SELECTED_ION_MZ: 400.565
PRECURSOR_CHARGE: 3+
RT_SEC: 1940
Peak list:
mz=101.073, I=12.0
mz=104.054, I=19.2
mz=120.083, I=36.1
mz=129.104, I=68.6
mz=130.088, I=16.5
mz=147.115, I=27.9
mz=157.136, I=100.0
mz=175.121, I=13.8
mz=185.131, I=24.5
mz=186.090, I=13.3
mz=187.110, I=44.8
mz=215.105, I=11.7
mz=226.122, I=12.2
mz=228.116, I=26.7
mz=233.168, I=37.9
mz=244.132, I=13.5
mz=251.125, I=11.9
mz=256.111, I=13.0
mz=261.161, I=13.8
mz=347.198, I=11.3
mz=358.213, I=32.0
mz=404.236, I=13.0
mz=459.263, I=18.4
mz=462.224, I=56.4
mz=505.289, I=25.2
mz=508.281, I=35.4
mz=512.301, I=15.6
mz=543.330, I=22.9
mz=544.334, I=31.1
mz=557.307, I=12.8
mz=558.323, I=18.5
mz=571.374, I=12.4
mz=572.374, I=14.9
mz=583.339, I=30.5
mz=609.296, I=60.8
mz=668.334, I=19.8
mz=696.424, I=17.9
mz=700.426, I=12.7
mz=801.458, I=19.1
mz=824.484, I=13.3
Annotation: 147.115 y1, 261.161 y2, 358.213 y3, 459.263 y4, 801.458 y7, 508.281 y9^2+, 185.131 b2, 129.104 y1-H2O, 130.088 y1-NH3, 244.132 y2-NH3, 157.136 a2
Shortlist:
- ALDVDKVTPNK (99%)
Elemental formula: C52H90N14O18
Monoisotopic mass: 1198.6558 Da
Share of listed intensity explained: 37%
Cleavages seen: 6 of 10
Order not fixed by the main ion series: A1-L2, D3-V4, D5-V7

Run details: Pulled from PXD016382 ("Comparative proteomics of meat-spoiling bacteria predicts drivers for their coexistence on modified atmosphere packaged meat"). Sample details: material: bacterial cells; medium: meat simulation medium; time: exponential growth phase. The digestion used trypsin. Instrument: Q Exactive HF-X, HCD.